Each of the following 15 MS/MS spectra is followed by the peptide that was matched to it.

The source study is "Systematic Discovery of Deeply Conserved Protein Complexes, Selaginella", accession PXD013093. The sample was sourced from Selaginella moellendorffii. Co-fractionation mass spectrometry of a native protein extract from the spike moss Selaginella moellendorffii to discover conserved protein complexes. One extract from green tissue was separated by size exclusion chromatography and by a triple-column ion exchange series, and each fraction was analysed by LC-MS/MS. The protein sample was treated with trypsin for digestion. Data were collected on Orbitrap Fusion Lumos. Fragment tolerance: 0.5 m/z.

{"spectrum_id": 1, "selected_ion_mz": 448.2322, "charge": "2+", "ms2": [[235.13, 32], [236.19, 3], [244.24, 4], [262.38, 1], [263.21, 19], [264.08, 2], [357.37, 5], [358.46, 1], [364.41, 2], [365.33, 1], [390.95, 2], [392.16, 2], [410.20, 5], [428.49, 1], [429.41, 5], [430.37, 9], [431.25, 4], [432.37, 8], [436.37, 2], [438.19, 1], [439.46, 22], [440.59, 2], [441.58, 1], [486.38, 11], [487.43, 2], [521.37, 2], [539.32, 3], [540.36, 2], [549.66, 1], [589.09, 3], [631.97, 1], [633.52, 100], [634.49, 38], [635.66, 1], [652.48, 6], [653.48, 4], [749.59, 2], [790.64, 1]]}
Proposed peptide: DFFELPK, probability 0.99
Labelled peaks: 235.13 -> a2, 244.24 -> y2, 263.21 -> b2, 357.37 -> y3, 358.46 -> y3 isotope, 392.16 -> b3-H2O, 410.20 -> b3, 439.46 -> parent-H2O^2+, 486.38 -> y4, 487.43 -> y4 isotope, 521.37 -> b4-H2O, 539.32 -> b4, 633.52 -> y5, 634.49 -> y5 isotope, 652.48 -> b5, 653.48 -> b5 isotope

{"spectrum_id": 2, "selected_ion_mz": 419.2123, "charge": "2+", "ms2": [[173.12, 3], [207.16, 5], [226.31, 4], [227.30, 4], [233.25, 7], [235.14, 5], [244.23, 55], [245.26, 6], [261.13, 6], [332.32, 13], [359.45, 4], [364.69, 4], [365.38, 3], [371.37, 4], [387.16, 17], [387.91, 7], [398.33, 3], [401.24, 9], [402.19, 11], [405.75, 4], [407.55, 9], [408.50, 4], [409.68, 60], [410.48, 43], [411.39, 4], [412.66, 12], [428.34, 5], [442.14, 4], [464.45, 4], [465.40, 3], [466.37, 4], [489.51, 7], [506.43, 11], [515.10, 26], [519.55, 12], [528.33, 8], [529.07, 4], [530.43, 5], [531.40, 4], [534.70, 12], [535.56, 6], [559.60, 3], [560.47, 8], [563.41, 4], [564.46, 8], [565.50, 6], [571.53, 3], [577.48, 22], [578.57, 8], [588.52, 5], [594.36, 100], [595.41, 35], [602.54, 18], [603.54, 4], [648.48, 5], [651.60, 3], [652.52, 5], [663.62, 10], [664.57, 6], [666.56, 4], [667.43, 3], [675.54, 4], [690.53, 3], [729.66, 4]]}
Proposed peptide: M[Oxidation]LAFDPK, probability 0.98
Labelled peaks: 226.31 -> y2-H2O, 227.30 -> y2-NH3, 233.25 -> a2, 244.23 -> y2, 332.32 -> b3, 359.45 -> y3, 506.43 -> y4, 560.47 -> y5-NH3, 577.48 -> y5, 578.57 -> y5 isotope, 594.36 -> b5, 595.41 -> b5 isotope, 690.53 -> y6

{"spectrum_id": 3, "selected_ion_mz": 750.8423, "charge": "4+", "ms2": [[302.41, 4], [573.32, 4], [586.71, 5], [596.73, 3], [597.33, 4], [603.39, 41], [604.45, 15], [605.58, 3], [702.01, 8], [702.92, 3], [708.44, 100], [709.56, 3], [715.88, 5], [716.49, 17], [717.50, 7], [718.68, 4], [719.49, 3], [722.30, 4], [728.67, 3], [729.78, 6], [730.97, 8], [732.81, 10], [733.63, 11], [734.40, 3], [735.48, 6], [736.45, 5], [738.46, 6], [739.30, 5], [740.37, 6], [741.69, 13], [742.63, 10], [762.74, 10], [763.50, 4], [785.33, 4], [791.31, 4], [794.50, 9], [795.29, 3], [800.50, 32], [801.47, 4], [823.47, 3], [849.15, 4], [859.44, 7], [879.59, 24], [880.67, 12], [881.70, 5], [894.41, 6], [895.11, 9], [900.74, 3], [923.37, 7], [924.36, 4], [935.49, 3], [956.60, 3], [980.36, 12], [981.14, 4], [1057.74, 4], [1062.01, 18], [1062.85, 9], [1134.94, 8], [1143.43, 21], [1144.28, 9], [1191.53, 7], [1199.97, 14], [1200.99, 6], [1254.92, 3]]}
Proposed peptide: TGRDPEETDKATESQAAGNYYIPSDER, probability 0.99
Labelled peaks: 603.39 -> y5, 604.45 -> y5 isotope, 708.44 -> b20^3+, 715.88 -> b13^2+, 716.49 -> y6, 717.50 -> y6 isotope, 733.63 -> y13-H2O^2+ or y20-H2O^3+, 762.74 -> b21^3+, 785.33 -> b7, 800.50 -> b22^3+, 823.47 -> b15^2+, 879.59 -> y7, 880.67 -> y7 isotope, 980.36 -> b19^2+, 1143.43 -> b21^2+, 1199.97 -> b22^2+

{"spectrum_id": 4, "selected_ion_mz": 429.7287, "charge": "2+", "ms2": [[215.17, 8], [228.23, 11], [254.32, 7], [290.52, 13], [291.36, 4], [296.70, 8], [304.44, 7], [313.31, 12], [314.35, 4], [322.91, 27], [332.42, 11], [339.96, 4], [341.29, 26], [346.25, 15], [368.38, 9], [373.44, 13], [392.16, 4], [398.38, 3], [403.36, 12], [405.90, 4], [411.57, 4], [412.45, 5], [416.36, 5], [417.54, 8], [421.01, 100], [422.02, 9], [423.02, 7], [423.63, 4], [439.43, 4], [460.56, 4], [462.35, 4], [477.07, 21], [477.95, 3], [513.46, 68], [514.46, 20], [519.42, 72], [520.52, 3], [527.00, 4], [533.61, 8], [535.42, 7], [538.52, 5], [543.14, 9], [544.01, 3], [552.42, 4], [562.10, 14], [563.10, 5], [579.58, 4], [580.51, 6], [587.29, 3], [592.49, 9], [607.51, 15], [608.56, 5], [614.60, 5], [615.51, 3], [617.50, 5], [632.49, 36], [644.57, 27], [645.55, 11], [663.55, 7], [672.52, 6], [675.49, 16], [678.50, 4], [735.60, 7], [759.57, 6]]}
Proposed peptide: VDMPGLAR, probability 0.90
Labelled peaks: 215.17 -> b2, 228.23 -> y2-H2O, 322.91 -> y6^2+, 341.29 -> y3-H2O, 346.25 -> b3, 416.36 -> y4, 421.01 -> parent-H2O^2+, 513.46 -> y5, 514.46 -> y5 isotope, 644.57 -> y6, 645.55 -> y6 isotope, 759.57 -> y7

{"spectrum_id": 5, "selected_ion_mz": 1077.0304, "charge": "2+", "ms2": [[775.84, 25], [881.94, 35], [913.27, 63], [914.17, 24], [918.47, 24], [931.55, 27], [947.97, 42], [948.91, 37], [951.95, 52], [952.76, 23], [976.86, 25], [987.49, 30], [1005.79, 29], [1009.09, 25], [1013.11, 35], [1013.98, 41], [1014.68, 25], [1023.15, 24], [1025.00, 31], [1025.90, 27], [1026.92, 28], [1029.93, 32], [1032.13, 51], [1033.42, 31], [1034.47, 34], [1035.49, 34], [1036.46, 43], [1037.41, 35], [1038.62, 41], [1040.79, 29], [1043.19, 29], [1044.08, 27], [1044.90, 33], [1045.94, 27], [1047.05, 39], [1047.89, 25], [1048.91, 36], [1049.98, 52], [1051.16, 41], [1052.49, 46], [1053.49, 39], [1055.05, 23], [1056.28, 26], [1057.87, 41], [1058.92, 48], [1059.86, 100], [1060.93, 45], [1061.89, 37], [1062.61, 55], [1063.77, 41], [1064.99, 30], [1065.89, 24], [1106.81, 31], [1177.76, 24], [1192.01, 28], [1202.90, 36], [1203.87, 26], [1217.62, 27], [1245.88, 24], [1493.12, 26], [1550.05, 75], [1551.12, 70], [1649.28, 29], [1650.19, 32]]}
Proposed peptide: EYVIVGGGNSAGYLAHAFAEK, probability 0.90
Labelled peaks: 775.84 -> y16^2+ or b8, 881.94 -> y18^2+, 976.86 -> b10, 1049.98 -> y9, 1051.16 -> y9 isotope, 1106.81 -> y10, 1177.76 -> y11, 1493.12 -> y15, 1550.05 -> y16, 1551.12 -> y16 isotope, 1649.28 -> y17, 1650.19 -> y17 isotope

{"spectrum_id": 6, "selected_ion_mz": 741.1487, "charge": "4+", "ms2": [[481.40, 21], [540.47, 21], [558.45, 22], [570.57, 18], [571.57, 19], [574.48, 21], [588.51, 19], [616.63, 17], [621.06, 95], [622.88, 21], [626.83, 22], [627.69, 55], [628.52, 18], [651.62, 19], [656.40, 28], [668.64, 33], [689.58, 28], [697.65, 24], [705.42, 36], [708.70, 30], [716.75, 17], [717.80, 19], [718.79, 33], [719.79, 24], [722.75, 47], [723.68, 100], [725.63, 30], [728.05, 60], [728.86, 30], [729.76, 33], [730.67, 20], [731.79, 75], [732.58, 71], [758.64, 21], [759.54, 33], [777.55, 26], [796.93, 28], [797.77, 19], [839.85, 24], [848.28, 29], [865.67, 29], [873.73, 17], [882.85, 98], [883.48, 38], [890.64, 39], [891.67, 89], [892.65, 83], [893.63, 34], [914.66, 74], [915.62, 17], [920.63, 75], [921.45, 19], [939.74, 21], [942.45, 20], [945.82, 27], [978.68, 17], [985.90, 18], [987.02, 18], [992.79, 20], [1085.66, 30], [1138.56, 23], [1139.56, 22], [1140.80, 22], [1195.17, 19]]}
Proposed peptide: RAVELVKPGM[Oxidation]IVGLGTGSTSSM[Oxidation]AIQELGK, probability 0.90
Labelled peaks: 540.47 -> y10^2+ or b10-H2O^2+, 574.48 -> y5, 758.64 -> y7, 848.28 -> b17^2+, 891.67 -> b18^2+, 985.90 -> b20^2+, 1138.56 -> b23^2+ or y23-H2O^2+

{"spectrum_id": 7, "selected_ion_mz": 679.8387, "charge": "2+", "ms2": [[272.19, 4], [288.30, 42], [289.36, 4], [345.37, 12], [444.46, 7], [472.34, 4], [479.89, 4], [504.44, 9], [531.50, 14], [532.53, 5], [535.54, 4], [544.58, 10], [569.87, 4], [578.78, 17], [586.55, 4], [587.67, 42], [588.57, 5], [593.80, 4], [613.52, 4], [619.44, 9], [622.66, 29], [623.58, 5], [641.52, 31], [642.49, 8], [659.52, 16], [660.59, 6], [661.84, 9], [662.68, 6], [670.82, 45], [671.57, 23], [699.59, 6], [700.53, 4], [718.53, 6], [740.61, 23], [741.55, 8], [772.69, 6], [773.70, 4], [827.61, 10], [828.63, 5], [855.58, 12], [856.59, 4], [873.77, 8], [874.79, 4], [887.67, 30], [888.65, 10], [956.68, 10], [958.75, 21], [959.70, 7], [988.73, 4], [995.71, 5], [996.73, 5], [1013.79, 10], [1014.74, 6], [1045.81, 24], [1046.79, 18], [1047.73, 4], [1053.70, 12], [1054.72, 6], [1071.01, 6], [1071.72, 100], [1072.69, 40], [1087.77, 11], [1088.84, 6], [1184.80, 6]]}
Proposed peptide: DGVEAFVHTDIR, probability 0.99
Labelled peaks: 272.19 -> b3, 288.30 -> y2, 472.34 -> b5, 504.44 -> y4, 544.58 -> y9^2+, 619.44 -> b6, 622.66 -> y11^2+, 641.52 -> y5, 642.49 -> y5 isotope, 670.82 -> parent-H2O^2+, 718.53 -> b7, 740.61 -> y6, 741.55 -> y6 isotope, 827.61 -> a8, 855.58 -> b8, 856.59 -> b8 isotope, 887.67 -> y7, 888.65 -> y7 isotope, 956.68 -> b9, 958.75 -> y8, 959.70 -> y8 isotope, 1053.70 -> b10-H2O, 1054.72 -> b10-H2O isotope, 1071.72 -> b10, 1072.69 -> b10 isotope, 1087.77 -> y9, 1088.84 -> y9 isotope, 1184.80 -> b11

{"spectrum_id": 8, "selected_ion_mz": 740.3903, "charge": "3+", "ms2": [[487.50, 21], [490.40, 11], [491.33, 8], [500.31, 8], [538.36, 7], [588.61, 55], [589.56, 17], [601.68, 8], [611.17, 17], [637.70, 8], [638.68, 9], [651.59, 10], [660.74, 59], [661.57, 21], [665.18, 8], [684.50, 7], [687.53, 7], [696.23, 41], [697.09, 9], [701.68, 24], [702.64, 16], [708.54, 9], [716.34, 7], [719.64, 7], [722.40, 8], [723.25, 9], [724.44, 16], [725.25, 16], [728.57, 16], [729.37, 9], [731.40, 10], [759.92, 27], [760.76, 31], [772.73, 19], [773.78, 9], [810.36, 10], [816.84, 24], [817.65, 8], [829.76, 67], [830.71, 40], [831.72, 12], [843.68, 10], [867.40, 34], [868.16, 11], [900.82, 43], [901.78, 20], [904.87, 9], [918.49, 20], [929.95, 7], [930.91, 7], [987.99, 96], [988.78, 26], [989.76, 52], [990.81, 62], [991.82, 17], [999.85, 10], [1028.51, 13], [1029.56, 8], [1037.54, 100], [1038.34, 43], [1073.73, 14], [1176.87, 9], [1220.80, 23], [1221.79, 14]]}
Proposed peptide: VDAVDTTGAGDAFVAGALTQLVK, probability 0.99
Labelled peaks: 487.50 -> y4, 588.61 -> y5, 589.56 -> y5 isotope, 611.17 -> b13^2+, 651.59 -> b14-H2O^2+, 660.74 -> b14^2+, 684.50 -> b7-H2O, 696.23 -> b15^2+, 701.68 -> y6, 731.40 -> y15^2+, 759.92 -> y16^2+ or b17^2+, 772.73 -> y7, 773.78 -> y7 isotope, 810.36 -> y17^2+, 816.84 -> b18^2+, 829.76 -> y8, 830.71 -> y8 isotope, 867.40 -> b19^2+, 900.82 -> y9, 901.78 -> y9 isotope, 987.99 -> b21^2+, 999.85 -> y10, 1073.73 -> b12, 1220.80 -> b13, 1221.79 -> b13 isotope

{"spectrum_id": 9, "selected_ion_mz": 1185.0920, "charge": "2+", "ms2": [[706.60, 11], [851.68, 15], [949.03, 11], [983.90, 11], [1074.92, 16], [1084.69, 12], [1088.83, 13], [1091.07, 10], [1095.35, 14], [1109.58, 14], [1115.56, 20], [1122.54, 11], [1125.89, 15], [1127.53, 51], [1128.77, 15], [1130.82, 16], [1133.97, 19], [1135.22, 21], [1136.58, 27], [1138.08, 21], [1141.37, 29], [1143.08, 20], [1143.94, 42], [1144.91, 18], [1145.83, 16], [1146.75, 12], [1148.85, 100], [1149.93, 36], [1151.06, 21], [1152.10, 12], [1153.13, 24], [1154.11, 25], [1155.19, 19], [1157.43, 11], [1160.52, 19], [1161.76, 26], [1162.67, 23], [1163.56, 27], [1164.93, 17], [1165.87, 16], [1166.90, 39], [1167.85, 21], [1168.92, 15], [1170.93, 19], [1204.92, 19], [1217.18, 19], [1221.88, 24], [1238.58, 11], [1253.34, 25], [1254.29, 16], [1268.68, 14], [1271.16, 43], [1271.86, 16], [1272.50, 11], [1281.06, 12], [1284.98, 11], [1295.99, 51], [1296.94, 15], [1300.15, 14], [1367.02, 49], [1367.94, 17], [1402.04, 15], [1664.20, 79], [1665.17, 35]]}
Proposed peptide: NSNLNYPSIAFPSLSGTQTTTR, probability 0.90
Labelled peaks: 706.60 -> b6, 851.68 -> y8, 1074.92 -> b10, 1130.82 -> y11-H2O, 1148.85 -> y11, 1149.93 -> y11 isotope, 1204.92 -> b11-NH3, 1221.88 -> b11, 1295.99 -> y12, 1296.94 -> y12 isotope, 1367.02 -> y13, 1367.94 -> y13 isotope, 1664.20 -> y16, 1665.17 -> y16 isotope

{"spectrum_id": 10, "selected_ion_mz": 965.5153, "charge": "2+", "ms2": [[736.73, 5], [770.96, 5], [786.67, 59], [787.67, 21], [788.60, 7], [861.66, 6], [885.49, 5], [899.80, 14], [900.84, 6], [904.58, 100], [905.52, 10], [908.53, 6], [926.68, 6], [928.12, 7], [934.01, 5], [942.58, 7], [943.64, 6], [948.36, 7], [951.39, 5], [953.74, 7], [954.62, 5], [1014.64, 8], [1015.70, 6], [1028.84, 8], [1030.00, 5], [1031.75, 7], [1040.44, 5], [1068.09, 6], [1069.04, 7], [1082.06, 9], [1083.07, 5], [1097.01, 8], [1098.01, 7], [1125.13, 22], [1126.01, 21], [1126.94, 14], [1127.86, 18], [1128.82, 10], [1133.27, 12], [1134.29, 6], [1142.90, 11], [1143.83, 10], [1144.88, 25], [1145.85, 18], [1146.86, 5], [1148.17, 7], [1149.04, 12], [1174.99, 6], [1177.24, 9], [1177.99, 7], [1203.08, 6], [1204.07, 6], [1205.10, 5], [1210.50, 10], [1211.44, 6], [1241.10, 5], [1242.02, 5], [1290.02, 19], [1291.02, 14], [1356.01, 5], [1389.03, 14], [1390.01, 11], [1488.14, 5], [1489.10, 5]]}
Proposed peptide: GQAWVVFNEIPAATSALR, probability 0.90
Labelled peaks: 786.67 -> y8, 787.67 -> y8 isotope, 788.60 -> b7, 899.80 -> y9, 900.84 -> y9 isotope, 1014.64 -> b9-NH3, 1015.70 -> b9-NH3 isotope, 1028.84 -> y10, 1030.00 -> y10 isotope, 1031.75 -> b9, 1127.86 -> b10-NH3, 1128.82 -> b10-NH3 isotope, 1142.90 -> y11, 1143.83 -> y11 isotope, 1144.88 -> b10, 1145.85 -> b10 isotope, 1242.02 -> b11, 1290.02 -> y12, 1291.02 -> y12 isotope, 1356.01 -> a13, 1389.03 -> y13, 1390.01 -> y13 isotope, 1488.14 -> y14, 1489.10 -> y14 isotope

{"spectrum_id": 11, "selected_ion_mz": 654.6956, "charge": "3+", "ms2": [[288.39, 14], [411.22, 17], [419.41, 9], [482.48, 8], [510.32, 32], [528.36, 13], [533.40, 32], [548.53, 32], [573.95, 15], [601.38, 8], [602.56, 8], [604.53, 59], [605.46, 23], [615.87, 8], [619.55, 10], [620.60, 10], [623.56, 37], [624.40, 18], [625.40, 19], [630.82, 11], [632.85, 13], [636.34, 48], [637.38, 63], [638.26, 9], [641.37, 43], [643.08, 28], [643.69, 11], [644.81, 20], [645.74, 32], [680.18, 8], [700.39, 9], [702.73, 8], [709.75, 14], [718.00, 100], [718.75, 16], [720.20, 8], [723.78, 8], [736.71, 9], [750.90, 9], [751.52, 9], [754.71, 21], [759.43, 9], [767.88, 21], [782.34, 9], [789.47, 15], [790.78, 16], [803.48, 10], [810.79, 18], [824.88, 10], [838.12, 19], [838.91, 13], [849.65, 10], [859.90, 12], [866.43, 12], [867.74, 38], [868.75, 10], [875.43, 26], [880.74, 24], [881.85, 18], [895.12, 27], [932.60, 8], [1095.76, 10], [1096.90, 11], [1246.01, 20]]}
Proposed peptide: EDIAVILISQYIANMIR, probability 0.99
Labelled peaks: 288.39 -> y2, 419.41 -> y3, 528.36 -> b5, 533.40 -> y4, 548.53 -> y9^2+, 604.53 -> y5, 605.46 -> y5 isotope, 623.56 -> b11^2+, 641.37 -> b6, 680.18 -> b12^2+, 718.00 -> y12^2+, 736.71 -> b7-H2O, 754.71 -> b7, 767.88 -> y13^2+, 838.12 -> b15^2+, 859.90 -> y15^2+, 867.74 -> b8, 868.75 -> b8 isotope, 880.74 -> y7, 1095.76 -> y9, 1246.01 -> b11

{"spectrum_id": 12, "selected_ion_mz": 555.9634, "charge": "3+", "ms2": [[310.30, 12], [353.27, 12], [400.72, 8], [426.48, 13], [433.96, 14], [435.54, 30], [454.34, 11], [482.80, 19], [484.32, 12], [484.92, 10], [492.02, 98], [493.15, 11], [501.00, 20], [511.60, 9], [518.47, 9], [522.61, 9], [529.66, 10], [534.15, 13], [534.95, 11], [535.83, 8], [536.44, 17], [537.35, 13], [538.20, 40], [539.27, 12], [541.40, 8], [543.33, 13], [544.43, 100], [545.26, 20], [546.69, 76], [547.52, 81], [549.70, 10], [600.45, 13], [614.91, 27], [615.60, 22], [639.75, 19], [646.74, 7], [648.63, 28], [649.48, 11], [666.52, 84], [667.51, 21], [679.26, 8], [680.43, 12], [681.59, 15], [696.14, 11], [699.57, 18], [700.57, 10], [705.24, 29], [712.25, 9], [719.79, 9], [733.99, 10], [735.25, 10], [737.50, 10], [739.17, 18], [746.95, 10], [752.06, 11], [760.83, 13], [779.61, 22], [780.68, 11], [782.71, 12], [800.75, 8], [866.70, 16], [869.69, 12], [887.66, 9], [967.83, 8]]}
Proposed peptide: EQISAAVTSLLNEYK, probability 0.99
Labelled peaks: 310.30 -> y2, 433.96 -> y7^2+, 435.54 -> b9-H2O^2+, 484.32 -> y8^2+, 492.02 -> b10-H2O^2+, 501.00 -> b10^2+, 534.15 -> y9^2+, 600.45 -> b6, 648.63 -> y12^2+, 666.52 -> y5, 667.51 -> y5 isotope, 679.26 -> b13^2+, 699.57 -> b7, 700.57 -> b7 isotope, 705.24 -> y13^2+, 779.61 -> y6, 780.68 -> y6 isotope, 800.75 -> b8, 866.70 -> y7, 887.66 -> b9

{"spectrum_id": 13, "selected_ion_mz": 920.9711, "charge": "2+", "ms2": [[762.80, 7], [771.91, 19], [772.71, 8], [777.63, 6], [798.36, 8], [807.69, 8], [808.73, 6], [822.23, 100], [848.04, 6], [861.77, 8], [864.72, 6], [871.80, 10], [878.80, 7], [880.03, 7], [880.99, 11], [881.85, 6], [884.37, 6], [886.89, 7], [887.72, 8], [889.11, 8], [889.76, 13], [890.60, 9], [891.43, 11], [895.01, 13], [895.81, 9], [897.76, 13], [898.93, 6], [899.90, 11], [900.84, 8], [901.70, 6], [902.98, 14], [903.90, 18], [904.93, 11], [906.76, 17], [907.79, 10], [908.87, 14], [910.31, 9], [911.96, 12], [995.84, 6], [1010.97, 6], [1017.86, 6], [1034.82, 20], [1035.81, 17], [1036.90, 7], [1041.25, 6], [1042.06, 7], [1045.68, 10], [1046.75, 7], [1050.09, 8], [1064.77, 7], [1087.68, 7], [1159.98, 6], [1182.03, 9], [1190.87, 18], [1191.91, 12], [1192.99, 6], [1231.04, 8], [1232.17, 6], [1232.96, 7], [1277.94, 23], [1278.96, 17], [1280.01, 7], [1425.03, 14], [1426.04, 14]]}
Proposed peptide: VM[Oxidation]GLFSGVQEQFEVVR, probability 0.99
Labelled peaks: 777.63 -> y6, 807.69 -> b8, 871.80 -> y15^2+, 906.76 -> y7, 907.79 -> y7 isotope, 1034.82 -> y8, 1035.81 -> y8 isotope, 1064.77 -> b10, 1190.87 -> y10, 1191.91 -> y10 isotope, 1277.94 -> y11, 1278.96 -> y11 isotope, 1425.03 -> y12, 1426.04 -> y12 isotope

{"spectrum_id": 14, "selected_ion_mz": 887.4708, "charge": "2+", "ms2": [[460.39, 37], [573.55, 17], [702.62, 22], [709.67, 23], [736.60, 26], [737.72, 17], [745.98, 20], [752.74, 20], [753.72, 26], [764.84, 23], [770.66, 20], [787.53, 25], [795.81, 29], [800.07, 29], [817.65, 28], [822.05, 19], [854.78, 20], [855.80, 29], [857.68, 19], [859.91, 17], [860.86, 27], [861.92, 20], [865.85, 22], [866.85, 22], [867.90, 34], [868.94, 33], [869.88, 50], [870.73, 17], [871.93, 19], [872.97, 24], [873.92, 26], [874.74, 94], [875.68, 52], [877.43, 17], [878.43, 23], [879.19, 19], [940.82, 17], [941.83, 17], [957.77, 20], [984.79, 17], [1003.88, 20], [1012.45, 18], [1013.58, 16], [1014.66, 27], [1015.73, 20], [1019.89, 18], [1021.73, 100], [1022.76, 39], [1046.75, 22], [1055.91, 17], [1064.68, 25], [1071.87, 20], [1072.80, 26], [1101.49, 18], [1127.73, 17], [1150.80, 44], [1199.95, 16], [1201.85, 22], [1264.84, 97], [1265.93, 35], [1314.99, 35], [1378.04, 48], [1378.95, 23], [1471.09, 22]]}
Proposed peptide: IAVILNEFGDELGVER, probability 0.99
Labelled peaks: 460.39 -> y4, 573.55 -> y5, 702.62 -> y6, 736.60 -> b7-NH3, 753.72 -> b7, 795.81 -> y14^2+, 817.65 -> y7, 857.68 -> y8-NH3, 874.74 -> y8, 875.68 -> y8 isotope, 940.82 -> b9-NH3, 957.77 -> b9, 1021.73 -> y9, 1022.76 -> y9 isotope, 1072.80 -> b10, 1150.80 -> y10, 1201.85 -> b11, 1264.84 -> y11, 1265.93 -> y11 isotope, 1314.99 -> b12, 1378.04 -> y12, 1378.95 -> y12 isotope, 1471.09 -> b14

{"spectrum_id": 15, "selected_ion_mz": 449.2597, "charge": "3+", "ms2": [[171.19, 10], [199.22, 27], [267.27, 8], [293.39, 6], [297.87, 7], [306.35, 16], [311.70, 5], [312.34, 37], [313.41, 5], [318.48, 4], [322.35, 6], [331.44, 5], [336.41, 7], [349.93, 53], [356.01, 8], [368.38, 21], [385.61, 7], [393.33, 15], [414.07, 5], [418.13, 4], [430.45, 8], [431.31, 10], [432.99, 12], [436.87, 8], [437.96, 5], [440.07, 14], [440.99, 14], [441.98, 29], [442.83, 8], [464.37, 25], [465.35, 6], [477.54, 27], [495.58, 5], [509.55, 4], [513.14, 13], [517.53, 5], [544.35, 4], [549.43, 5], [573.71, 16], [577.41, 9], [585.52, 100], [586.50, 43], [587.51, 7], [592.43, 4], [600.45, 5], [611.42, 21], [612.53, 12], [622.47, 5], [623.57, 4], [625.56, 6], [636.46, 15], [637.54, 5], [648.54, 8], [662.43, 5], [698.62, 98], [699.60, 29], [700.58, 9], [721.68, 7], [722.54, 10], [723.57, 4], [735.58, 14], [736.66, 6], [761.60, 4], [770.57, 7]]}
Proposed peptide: KIPAPEVFAAFR, probability 0.99
Labelled peaks: 306.35 -> y5^2+, 368.38 -> b7^2+, 393.33 -> y3, 432.99 -> b8-H2O^2+, 441.98 -> b8^2+, 464.37 -> y4, 465.35 -> y4 isotope, 477.54 -> b9^2+, 513.14 -> b10^2+, 577.41 -> b11-H2O^2+, 611.42 -> y5, 636.46 -> b6, 637.54 -> b6 isotope, 735.58 -> b7, 736.66 -> b7 isotope